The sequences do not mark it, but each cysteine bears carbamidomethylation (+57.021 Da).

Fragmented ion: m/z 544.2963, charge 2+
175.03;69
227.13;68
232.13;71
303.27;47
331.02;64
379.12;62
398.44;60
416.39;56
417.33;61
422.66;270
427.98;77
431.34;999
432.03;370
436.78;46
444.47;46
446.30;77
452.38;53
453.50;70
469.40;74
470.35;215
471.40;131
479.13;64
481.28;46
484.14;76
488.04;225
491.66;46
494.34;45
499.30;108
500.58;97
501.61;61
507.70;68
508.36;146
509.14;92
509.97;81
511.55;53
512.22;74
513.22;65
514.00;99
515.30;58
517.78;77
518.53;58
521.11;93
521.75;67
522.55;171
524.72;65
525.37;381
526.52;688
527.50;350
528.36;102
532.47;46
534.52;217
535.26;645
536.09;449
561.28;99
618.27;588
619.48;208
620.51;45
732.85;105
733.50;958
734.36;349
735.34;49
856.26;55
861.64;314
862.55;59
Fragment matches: 175.03 is y1+ +R | 303.27 is y2+ +Q | 417.33 is y3+ +N | 561.28 is y5+ +GS | 618.27 is y6+ +G | 733.50 is y7+ +D | 861.64 is y8+ +K | 431.34 is y8++ | 488.04 is y9++ +L | 227.13 is b2+ +LL | 470.35 is b4+ +KD | 452.38 is b4-H2O+ | 499.30 is a5+ | 535.26 is precursor-H2O++ | 734.36 is y7+ isotope | 862.55 is y8+ isotope
Proposed sequence: LLKDGGSNQR (prob. 99%)
Formula: C44H78N16O16 | Calculated monoisotopic mass: 1086.5782 Da | Mass error: -0.1 ppm | Bond coverage: 8 of 9 | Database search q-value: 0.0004 | Protein match: Eukaryotic translation initiation factor 4 gamma 1 (Eif4g1, Q6NZJ6) | Position in protein: 1450-1459 | Taxon: Mus musculus | Neutral mass: 1086.578 Da

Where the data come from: The sample was prepared from Mus musculus. Sample details: run type: fraction series; material: bone marrow-derived macrophage conditioned medium; medium: serum-free medium; time: 24 hours culture; extract: SDS-PAGE gel slices, in-gel trypsin digest. The digest was prepared with trypsin. MS instrument: LTQ Orbitrap. Fragments were measured at unit resolution, so match them within 0.5 m/z.